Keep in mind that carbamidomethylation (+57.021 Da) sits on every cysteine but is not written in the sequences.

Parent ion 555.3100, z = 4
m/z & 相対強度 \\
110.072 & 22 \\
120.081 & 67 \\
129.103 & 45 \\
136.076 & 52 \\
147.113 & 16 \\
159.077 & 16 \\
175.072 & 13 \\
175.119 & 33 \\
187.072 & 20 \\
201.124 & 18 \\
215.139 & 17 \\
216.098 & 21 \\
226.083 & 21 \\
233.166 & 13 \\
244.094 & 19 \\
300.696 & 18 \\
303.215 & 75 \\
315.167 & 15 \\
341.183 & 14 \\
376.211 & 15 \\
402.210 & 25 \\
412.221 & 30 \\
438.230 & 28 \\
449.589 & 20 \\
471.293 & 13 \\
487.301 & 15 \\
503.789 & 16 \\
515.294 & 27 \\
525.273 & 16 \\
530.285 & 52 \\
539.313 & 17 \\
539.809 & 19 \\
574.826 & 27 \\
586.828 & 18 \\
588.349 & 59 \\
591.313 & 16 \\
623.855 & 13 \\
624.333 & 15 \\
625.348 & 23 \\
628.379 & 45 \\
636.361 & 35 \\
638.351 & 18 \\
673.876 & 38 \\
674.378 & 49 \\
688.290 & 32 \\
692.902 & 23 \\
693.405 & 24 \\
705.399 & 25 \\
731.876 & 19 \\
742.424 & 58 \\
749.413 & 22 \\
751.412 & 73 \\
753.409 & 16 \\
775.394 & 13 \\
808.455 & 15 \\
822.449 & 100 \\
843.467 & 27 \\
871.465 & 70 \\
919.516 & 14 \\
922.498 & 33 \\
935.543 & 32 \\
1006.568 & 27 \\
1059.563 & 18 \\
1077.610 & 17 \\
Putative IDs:
- VM[+15.9949]RIINEPTAAAIAYGLDKR: high, 90%
Formula: C97H164N28O29S | Monoisotopic mass: 2217.1940 Da | Precursor mass error: +7.6 ppm | Observed mass: 2217.211 Da | Order taken from the database: V1-E7, G16-D18
Assignments: 175.119 y1+ +R; 303.215 y2+ +K; 588.349 y5+ +GLD; 751.412 y6+ +Y; 376.211 y6++; 822.449 y7+ +A; 935.543 y8+ +I; 1006.568 y9+ +A; 503.789 y9++; 1077.610 y10+ +A; 539.313 y10++; 574.826 y11++ +A; 625.348 y12++ +T; 673.876 y13++ +P; 449.589 y13+++; 315.167 internal TAAA; 341.183 internal PTAA; 412.221 internal PTAAA; 136.076 immonium Y; 674.378 y13++ isotope

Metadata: Sample organism: Homo sapiens. The experiment used HCD for fragmentation.